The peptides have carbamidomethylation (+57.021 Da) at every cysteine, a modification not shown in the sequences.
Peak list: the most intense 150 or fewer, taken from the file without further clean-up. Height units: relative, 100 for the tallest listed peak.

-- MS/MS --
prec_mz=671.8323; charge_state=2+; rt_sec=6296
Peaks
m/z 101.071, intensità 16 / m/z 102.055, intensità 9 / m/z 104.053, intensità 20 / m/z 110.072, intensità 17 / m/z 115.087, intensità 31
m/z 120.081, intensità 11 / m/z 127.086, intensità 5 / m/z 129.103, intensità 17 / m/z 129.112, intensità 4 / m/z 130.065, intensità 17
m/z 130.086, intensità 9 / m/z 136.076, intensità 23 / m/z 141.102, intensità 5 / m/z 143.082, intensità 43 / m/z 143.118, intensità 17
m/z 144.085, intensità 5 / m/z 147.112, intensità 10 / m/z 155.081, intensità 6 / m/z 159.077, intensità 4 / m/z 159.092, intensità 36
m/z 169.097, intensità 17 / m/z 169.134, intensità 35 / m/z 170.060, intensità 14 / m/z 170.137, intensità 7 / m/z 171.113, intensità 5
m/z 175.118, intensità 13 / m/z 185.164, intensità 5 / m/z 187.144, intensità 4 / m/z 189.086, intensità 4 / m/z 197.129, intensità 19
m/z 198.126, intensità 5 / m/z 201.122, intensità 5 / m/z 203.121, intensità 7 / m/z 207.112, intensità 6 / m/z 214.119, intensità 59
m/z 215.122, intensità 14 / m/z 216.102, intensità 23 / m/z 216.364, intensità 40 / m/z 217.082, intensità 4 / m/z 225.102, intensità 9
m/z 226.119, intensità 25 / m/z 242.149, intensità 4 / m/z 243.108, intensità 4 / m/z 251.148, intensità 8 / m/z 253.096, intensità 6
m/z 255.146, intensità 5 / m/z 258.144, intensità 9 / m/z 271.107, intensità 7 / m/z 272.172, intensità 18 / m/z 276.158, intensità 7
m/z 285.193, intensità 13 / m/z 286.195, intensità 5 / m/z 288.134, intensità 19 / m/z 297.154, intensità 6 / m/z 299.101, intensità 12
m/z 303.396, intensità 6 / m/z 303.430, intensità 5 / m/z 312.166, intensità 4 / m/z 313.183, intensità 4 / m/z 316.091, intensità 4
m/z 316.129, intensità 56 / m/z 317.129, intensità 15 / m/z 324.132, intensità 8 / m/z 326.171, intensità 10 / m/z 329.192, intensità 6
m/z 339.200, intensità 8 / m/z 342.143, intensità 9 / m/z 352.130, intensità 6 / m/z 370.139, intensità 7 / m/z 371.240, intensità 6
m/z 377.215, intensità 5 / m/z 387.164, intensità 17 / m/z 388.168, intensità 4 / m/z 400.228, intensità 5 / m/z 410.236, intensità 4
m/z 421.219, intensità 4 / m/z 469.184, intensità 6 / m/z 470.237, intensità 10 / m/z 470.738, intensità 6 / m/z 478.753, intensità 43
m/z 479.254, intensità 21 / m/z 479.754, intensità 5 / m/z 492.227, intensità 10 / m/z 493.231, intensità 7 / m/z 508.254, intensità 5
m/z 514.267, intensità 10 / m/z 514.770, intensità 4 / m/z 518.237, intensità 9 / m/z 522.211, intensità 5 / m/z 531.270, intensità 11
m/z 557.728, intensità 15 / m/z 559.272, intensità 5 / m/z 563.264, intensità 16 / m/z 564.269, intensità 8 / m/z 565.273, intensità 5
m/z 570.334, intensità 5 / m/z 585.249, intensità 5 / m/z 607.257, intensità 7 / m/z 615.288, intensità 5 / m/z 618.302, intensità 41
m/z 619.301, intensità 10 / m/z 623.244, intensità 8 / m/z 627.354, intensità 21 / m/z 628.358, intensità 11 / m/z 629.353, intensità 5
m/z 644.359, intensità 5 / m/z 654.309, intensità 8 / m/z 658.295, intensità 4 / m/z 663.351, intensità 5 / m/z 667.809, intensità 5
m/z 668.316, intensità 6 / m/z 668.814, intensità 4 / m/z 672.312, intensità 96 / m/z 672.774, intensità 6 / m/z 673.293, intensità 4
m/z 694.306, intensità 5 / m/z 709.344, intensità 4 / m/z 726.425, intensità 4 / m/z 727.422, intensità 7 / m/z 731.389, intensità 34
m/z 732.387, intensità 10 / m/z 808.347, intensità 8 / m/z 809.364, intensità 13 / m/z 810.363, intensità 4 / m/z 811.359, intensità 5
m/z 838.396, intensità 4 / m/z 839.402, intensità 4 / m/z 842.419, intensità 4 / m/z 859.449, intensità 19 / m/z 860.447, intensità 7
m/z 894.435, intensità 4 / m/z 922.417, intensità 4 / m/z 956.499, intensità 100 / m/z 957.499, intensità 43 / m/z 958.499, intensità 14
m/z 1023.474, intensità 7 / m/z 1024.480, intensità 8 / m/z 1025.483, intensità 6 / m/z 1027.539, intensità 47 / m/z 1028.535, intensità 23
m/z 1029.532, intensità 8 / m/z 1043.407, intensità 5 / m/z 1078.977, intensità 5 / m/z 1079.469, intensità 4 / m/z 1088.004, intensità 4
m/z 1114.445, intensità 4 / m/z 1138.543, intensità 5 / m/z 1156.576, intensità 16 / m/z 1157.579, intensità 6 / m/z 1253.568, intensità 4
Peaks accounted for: y1 +R 175.12, y2 +P 272.17, y3 +V 371.24, y4 +C 531.27, y5 +S 618.30, y6 +I 731.39, y7 +Q 859.45, y8 +P 956.50, y8++ 478.75, y9 +A 1027.54, y9++ 514.27, y10 +E 1156.58, b2 +WE 316.13, b3 +A 387.16, y2-NH3 255.15, y7-NH3 842.42, y7-H2O++ 421.22, y8-NH3++ 470.24, a2 288.13, int(APQ) 297.15, int(PQI) 339.20, Imm-Q 101.07, Imm-E 102.06, Imm-R 129.11, Imm-W 159.09, b2 iso1 317.13, b3 iso1 388.17, y8-NH3++ iso1 470.74, y8++ iso1 479.25, y8++ iso2 479.75, y9++ iso1 514.77, y5 iso1 619.30, y6 iso1 732.39, y7 iso1 860.45, y8 iso1 957.50, y8 iso2 958.50, y9 iso1 1028.54, y9 iso2 1029.53, y10 iso1 1157.58
First choice: WEAPQISCVPR
Certainty: 0.99
Mods: only the fixed ones
Elemental formula: C59H91N17O17S
Monoisotopic mass: 1341.6500 Da
Mass error: +0.1 ppm
Intensity explained: 39%
Cleavages seen: 10 of 10
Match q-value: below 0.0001
Source protein: Brevican core protein (BCAN, Q96GW7)
Taxon: Homo sapiens
Precursor neutral mass: 1341.650 Da
Likely interfering peptide: AAAVPVEFQEHHLSEVQNMASEEK [z=4] - b2 143.08, y1 147.11, b3 214.12, b5 410.24, y4 492.23, y5 563.26, y6 694.31, y7 808.35

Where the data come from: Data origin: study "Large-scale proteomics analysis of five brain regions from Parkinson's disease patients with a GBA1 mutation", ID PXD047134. The sample is from Homo sapiens. Sample conditions: material: brain tissue; clinical group: idiopathic Parkinson's disease. Digestion enzyme: trypsin. Setup: Q Exactive HF, HCD.